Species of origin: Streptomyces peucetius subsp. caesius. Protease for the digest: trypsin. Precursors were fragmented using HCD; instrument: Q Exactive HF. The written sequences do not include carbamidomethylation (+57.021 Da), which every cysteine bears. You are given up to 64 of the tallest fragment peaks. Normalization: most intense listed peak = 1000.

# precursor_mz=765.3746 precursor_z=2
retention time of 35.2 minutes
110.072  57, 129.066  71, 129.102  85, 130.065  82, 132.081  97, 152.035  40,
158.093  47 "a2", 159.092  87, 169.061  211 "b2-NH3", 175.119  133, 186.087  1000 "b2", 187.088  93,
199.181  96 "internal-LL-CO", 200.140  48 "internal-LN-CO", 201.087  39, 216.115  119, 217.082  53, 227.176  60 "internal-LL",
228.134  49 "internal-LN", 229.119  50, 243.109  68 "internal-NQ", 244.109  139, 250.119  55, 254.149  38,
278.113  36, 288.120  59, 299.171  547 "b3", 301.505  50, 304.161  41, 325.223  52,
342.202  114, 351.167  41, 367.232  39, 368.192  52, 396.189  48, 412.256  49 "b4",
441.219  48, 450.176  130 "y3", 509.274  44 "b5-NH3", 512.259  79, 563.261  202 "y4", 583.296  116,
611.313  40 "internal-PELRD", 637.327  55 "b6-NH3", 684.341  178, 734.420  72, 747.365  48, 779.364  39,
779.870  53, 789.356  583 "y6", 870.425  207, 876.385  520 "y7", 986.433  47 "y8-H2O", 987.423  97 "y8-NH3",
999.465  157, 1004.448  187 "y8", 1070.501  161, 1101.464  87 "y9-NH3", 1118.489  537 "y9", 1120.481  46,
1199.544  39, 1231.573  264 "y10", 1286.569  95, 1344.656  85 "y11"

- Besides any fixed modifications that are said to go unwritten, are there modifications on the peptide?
  Negative.

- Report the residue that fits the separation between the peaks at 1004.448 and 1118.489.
  Between the peaks lies a gap of 114.041, matching asparagine (N), for which the residue mass is 114.043.

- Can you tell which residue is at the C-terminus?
  Residue: cysteine (C).

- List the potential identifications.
  #1 GQLLNQSPELRDC, 99%
Likely also present: GWSEAEWTAAHER (2+), giving y1 175.12, b2 244.11, y2 304.16, y3 441.22, y4 512.26, y5 583.30, y6 684.34, y7 870.43, y8 999.47, y9 1070.50, y10 1199.54, y11 1286.57